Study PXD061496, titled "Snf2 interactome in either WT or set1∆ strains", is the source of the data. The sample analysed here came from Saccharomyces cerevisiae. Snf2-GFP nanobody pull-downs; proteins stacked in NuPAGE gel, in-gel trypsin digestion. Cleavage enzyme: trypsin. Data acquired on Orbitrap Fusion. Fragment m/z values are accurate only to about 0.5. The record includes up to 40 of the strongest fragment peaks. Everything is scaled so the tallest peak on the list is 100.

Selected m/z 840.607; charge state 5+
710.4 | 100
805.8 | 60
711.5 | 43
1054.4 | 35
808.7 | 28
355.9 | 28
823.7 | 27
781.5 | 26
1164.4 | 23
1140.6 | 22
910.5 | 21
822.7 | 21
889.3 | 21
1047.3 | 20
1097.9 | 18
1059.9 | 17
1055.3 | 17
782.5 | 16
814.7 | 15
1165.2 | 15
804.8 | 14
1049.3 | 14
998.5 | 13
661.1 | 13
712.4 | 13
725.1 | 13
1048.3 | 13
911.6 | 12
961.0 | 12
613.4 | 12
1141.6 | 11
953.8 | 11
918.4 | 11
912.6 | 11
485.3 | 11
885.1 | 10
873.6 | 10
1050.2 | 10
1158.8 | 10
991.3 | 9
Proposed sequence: NPFNKPNIETGENHN[+0.9840]GQSISNENDVKPISIEAPQFYR (very weak, 30%); N[+0.9840]PFNKPNIETGENHNGQSISNENDVKPISIEAPQFYR (very weak, 15%); NPFN[+0.9840]KPNIETGENHNGQSISNENDVKPISIEAPQFYR (very weak, 10%); NPFNKPN[+0.9840]IETGENHNGQSISNENDVKPISIEAPQFYR (very weak, 10%)
The doubt is over which residue is modified.
Peak labels for the leading candidate: 355.9 is y(5)^2, 485.3 is y(3), 613.4 is y(4), 661.1 is y(11)^2 or b(18)^3, 710.4 is y(5), 711.5 is y(5) iso1, 725.1 is y(12)^2, 781.5 is y(6), 782.5 is y(6) iso1, 808.7 is b(22)^3, 885.1 is b(24)^3, 910.5 is y(7), 911.6 is y(7) iso1, 953.8 is y(16)^2 or y(25)^3, 1047.3 is b(19)^2, 1049.3 is y(28)^3, 1054.4 is y(18)^2, 1140.6 is b(31)^3